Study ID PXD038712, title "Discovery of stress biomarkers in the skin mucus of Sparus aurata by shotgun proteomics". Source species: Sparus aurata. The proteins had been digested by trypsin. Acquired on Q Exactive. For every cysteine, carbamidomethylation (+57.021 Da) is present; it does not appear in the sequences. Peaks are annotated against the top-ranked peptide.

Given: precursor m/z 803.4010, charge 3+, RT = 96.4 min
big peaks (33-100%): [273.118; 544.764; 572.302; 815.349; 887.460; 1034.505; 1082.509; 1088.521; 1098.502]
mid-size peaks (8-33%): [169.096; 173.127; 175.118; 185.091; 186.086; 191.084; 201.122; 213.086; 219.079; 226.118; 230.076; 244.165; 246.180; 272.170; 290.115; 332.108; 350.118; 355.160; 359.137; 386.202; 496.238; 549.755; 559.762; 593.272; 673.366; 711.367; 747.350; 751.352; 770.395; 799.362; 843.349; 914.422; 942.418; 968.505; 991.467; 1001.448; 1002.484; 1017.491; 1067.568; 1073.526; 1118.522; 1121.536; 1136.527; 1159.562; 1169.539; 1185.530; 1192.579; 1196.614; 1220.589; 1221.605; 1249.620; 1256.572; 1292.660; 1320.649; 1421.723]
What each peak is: [(246.18, "y2 +VK"), (747.35, "y7"), (991.47, "y9 +PF"), (496.24, "y9^2"), (1088.52, "y10 +P"), (544.76, "y10^2"), (1159.56, "y11 +A"), (1136.53, "b11"), (1249.62, "b12 +L"), (1320.65, "b13 +A"), (1118.52, "b11-H2O"), (559.76, "b11-H2O^2"), (1292.66, "a13"), (273.12, "internal GQS"), (386.20, "internal GQSL")]
Assignment: TDRVFGSTGQSLAPPFGGEEEVK, strong
PTMs: none; Elemental formula: C105H162N28O37; Calculated mass: 2407.1656 Da; Error: +6.5 ppm; Bonds covered: 6 of 22; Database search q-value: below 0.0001; Organism: Sparus aurata; Precursor neutral mass: 2407.181 Da
Likely also present: MSMASPSVGSM[Oxidation]FMAR/2 at m/z 803.35, with y1 175.12, b2 219.08, b3 350.12, y7 815.35, y8 914.42, y9 1001.45, y10 1098.50, y11 1185.53, y12 1256.57